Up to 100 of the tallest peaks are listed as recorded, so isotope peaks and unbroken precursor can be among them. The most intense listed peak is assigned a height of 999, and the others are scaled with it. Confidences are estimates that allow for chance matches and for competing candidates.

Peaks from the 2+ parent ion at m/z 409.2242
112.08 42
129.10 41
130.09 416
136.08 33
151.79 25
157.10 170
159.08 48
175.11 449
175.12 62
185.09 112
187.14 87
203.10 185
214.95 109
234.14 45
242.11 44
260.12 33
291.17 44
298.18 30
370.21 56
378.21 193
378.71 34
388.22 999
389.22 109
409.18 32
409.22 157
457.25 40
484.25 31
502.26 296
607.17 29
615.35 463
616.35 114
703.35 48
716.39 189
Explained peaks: y2 +SK (234.14), y3 +G (291.17), y4 +P (388.22), y5 +N (502.26), y6 +L (615.35), y7 +T (716.39), b2 +TT (203.10), y1-H2O (129.10), y1-NH3 (130.09), y4-H2O (370.21), y5-H2O (484.25), b2-H2O (185.09), b3-H2O (298.18), a2 (175.11), internal PGS (242.11), y4 isotope (389.22), y6 isotope (616.35)
ID: TTLNPGSK [very strong, 99%]
Formula: C34H60N10O13 | Calculated mass: 816.4341 Da | Mass error: -0.3 ppm | Share of listed intensity explained: 76% | Cleavages seen: 6 of 7 | From protein: Signal peptide, CUB and EGF-like domain-containing protein 1 (Scube1, A0A2B4RTK8) | Protein positions: 575-582 | Neutral mass: 816.434 Da

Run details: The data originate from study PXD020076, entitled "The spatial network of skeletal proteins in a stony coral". Sample species: Stylophora pistillata. Experimental condition: material: skeleton (cleaned skeletal powder); treatment: BS3 cross-linking; extract: EDTA-soluble skeletal organic matrix. Proteolysis: trypsin. The experiment used Q Exactive HF as its mass spectrometer.